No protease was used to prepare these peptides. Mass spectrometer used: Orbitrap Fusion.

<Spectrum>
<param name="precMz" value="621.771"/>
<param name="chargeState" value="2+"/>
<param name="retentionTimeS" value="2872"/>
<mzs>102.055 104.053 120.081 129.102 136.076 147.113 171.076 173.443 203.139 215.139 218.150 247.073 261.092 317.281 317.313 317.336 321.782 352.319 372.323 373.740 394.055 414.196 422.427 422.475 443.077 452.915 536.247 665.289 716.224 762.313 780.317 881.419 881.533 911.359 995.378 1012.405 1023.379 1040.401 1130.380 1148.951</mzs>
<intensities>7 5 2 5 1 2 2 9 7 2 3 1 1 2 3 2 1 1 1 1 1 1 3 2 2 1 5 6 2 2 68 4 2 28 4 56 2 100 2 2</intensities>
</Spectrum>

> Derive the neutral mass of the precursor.
Result 1241.527 Da; calc: (m/z − 1.00728) × 2.

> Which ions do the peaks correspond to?
203.139 [y2]; 536.247 [b4]; 665.289 [b5]; 780.317 [b6]; 911.359 [b7]; 1040.401 [b8]; 762.313 [b6-H2O]; 1023.379 [b8-NH3]; 1012.405 [a8]; 247.073 [int(DM)]; 261.092 [int(ME)]; 102.055 [immonium E]; 104.053 [immonium M]; 136.076 [immonium Y]

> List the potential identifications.
RSYEEDMEIA, probability 0.99

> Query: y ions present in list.
y2.

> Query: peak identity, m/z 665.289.
Peak m/z 665.289 -> b5: the first 5 residues (RSYEE), charge 1+.

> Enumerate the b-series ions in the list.
b4, b5, b6, b7 and b8.